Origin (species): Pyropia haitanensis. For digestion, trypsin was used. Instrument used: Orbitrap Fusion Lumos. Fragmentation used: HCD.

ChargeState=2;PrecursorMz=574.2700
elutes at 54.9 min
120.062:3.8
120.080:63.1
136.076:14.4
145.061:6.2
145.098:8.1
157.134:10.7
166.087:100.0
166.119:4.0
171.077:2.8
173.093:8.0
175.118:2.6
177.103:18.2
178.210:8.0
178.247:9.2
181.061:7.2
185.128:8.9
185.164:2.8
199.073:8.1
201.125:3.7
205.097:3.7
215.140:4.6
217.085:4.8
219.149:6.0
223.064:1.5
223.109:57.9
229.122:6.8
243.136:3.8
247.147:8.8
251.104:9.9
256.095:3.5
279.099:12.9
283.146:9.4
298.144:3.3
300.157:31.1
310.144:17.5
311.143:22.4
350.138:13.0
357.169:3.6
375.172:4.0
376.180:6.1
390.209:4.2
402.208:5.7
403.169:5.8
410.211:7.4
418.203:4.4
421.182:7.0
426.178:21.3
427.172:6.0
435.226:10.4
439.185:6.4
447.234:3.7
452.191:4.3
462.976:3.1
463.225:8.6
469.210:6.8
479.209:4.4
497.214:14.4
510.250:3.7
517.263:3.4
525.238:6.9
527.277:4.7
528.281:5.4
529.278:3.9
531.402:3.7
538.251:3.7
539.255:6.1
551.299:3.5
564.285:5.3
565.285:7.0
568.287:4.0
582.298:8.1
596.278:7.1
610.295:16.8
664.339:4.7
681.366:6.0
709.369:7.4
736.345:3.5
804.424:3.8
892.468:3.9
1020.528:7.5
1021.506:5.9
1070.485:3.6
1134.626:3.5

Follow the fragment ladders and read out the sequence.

The precursor ion (m/z 574.2700, charge 2+) has a neutral mass of 1146.525 Da.

y ions in order from the C-terminus, measured from water plus a proton (19.018):
y1 166.087: +147.069 = F
y2 223.109: +57.022 = G
y3 310.144: +87.035 = S
y4 439.185: +129.041 = E
y5 538.251: +99.066 = V
Last y ion to MH+: 609.28 = a gap, left open

Beginning at a proton (1.007), read the b ions from the N-terminus:
b2 185.128: +184.121 = possibly A + L/I (order not shown)
b3 300.157: +115.029 = D
b4 463.225: +163.068 = Y
b5 610.295: +147.070 = F
b6 709.369: +99.074 = V

So far the sequence reads [184.121 Da]DYFVESGF, with masses in place of the unread parts.

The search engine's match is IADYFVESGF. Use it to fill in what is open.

IA weighs 184.121, for the gap of 184.121.
Total: 1146.523 Da calculated, 1146.525 Da from the precursor.

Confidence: secure
Annotated peaks: y1 166.087, y2 223.109, y3 310.144, y4 439.185, y5 538.251, b2 185.128, b3 300.157, b4 463.225, b5 610.295, b6 709.369, y2-H2O 205.097, y4-H2O 421.182, a2 157.134, a4 435.226, a5 582.298, a6 681.366, int(SG) 145.061, int(FV-CO) 219.149, int(FV) 247.147, int(DY-CO) 251.104, int(DY) 279.099, int(YF-CO) 283.146, int(YF) 311.143, int(ADY) 350.138, int(YFV) 410.211, int(DYFV) 525.238, int(YFVE) 539.255, immonium F 120.080, immonium Y 136.076